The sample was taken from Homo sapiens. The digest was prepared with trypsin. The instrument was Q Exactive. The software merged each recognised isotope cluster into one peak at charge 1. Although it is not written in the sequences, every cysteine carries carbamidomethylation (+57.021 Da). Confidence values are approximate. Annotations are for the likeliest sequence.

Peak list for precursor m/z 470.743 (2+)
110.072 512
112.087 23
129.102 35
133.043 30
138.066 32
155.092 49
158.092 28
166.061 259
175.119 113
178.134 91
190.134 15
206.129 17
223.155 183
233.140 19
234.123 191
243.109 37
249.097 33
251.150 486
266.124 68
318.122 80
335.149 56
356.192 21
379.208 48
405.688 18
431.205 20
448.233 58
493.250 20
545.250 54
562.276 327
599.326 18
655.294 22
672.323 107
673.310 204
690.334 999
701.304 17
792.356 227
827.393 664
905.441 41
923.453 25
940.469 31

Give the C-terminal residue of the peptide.
Arginine, R.

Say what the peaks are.
imm(H) 110.07, imm(R-NH3) 112.09, imm(C(cam)) 133.04, y1-NH3 158.09, y1 175.12, a2 223.16, b2-H2O 233.14, QN internal 243.11, b2 251.15, HQ internal 266.12, y2-NH3 318.12, y2 335.15, QNI internal 356.19, b3 379.21, y6-NH3++ 405.69, y3-NH3 431.21, y3 448.23, b4 493.25, y4-NH3 545.25, y4 562.28, y5-NH3 673.31, y5 690.33, y6 827.39

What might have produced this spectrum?
LHQNICR
Estimated confidence: 0.99